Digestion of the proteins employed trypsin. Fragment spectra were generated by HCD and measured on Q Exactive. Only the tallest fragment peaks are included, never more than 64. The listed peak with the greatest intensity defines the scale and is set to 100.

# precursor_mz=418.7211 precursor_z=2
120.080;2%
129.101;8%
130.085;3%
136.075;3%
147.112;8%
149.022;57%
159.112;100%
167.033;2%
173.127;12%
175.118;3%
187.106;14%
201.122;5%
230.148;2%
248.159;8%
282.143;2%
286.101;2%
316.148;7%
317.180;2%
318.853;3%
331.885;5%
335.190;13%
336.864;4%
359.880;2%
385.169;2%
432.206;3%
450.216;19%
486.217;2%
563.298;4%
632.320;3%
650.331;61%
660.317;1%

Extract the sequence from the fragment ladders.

The precursor ion at m/z 418.7211 carries charge 2+, so its neutral mass is 835.428 Da.

For the y series, read from the C-terminus and start from water plus a proton (19.018):
y1 147.112: +128.094 = K
y2 248.159: +101.047 = T
y3 335.190: +87.031 = S
y4 450.216: +115.026 = D
y5 563.298: +113.082 = L/I
y6 650.331: +87.033 = S
The gap from the last y ion to the whole peptide (MH+) is 186.10, which corresponds to possibly S + V

Result: <186.10>SLDSTK, incomplete where a mass is shown. Mass does not tell L from I, so L stands for either.

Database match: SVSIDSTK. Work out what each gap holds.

SV weighs 186.100, for the gap of 186.10.
Whole peptide: calculated 835.429 Da, measured 835.428.

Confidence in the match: 99%
Explained peaks: 129.101 (y1-H2O), 130.085 (y1-NH3), 147.112 (y1), 159.112 (a2), 173.127 (internal-SI-CO), 187.106 (b2), 201.122 (internal-SI), 230.148 (y2-H2O), 248.159 (y2), 316.148 (internal-SID), 317.180 (y3-H2O), 335.190 (y3), 432.206 (y4-H2O), 450.216 (y4), 563.298 (y5), 632.320 (y6-H2O), 650.331 (y6)